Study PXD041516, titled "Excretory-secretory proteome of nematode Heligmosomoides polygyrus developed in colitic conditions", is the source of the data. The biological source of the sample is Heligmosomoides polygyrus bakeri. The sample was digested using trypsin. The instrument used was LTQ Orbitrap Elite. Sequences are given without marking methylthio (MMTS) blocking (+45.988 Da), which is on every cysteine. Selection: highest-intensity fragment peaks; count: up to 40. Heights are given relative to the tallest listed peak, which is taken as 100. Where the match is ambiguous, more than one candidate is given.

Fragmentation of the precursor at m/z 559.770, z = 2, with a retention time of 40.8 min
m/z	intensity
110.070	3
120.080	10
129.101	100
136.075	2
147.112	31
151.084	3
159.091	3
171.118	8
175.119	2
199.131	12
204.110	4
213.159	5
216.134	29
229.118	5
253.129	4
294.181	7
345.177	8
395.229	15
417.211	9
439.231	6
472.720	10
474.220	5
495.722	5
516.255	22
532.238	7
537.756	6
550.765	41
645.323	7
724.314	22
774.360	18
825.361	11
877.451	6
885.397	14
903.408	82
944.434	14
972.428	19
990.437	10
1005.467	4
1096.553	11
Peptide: SKEEIDTFK with a sodium ion in place of a proton (+21.982 Da) (unlocalised)
Est. probability: 90%
Alternatives: nothing close
Protein match: Large ribosomal subunit protein uL10 (HPBE_LOCUS182, A0A183F257) | Residues: 439-447 | Neutral mass: 1117.525 Da
Fragment assignments:
F immonium 120.080
y1-H2O 129.101
y1 147.112
b2 216.134
y2 294.181
b3 345.177
y3 395.229
b4 474.220
y8^2 516.255
y4 532.238
precursor-H2O^2 550.765
y5 645.323
b6 724.314
y6 774.360
b7 825.361
y7-H2O 885.397
y7 903.408
a8 944.434
b8 972.428